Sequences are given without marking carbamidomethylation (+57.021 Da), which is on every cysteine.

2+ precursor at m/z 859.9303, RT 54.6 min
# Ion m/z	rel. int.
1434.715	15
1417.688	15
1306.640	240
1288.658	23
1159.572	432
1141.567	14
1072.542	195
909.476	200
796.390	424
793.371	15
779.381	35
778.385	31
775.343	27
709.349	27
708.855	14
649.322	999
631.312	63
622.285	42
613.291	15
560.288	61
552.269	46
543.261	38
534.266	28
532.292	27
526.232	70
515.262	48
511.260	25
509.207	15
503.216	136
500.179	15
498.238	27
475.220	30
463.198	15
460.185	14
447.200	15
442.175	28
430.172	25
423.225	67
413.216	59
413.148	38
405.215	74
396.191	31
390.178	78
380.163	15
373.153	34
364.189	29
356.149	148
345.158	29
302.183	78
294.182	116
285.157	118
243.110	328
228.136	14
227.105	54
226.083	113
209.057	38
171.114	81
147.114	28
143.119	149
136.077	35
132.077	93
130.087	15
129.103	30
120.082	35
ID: GINQFSYLFPEEFK, probability 99%
PTMs: none; Monoisotopic mass: 1717.8352 Da; Bonds covered: 12 of 13; Protein match: Cathepsin O (CTSO, P43234); Location: 68-81; Species: Homo sapiens; Order not fixed by the main ion series: G1-I2
What each peak is: 649.322 y5+, 1159.572 y9+, 796.390 y6+, 243.110 internal NQ, 1306.640 y10+, 909.476 y7+, 1072.542 y8+, 143.119 a2+, 356.149 internal PEE, 503.216 internal FPEE, 285.157 b3+, 294.182 y2+, 171.114 b2+, 390.178 internal NQF, 405.215 y3-H2O+, 526.232 internal QFSY, 423.225 y3+, 631.312 y5-H2O+, 560.288 b5+, 413.216 b4+, 227.105 internal PE, 552.269 y4+, 543.261 b5-NH3+, 136.077 imm. Y, 120.082 imm. F, 396.191 b4-NH3+, 778.385 y6-H2O+, 129.103 y1-H2O+, 364.189 internal SYL, 147.114 y1+, 532.292 a5+, 511.260 internal FSYL, 130.087 y1-NH3+, 1141.567 y9-H2O+, 708.855 y11-H2O++, 228.136 internal IN

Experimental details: The sample was sourced from Homo sapiens. Fragment ions were generated by HCD.